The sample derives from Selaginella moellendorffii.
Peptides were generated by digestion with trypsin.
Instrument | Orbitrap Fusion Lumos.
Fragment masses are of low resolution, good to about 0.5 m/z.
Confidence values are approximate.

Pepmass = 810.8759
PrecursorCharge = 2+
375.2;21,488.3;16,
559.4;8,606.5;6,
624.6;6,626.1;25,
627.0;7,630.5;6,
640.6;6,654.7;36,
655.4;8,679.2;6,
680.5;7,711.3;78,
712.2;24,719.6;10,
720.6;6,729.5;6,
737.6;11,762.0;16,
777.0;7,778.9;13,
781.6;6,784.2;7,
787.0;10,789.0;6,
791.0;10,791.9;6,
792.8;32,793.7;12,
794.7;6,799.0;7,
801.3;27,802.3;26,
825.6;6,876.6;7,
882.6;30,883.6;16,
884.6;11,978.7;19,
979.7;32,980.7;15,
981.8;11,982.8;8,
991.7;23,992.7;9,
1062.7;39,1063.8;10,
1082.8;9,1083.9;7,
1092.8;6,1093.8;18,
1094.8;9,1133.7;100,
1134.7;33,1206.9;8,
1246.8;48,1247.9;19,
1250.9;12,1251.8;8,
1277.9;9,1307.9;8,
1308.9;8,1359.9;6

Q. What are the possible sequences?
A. M[Oxidation]NLIAADDLDDAAEK
How sure: 99%

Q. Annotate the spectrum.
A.
  1133.7 y11
  1246.8 y12
  1062.7 y10
  1134.7 y11 iso1
  991.7 y9
  375.2 b3
  1247.9 y12 iso1
  488.3 b4
  737.6 y14(2+)
  1063.8 y10 iso1
  992.7 y9 iso1
  559.4 b5
  876.6 y8
  680.5 y13(2+)
  1359.9 y13

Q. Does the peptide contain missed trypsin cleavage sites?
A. No.

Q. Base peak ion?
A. m/z 1133.7, ion y11, the last 11 residues (AADDLDDAAEK), charge 1+.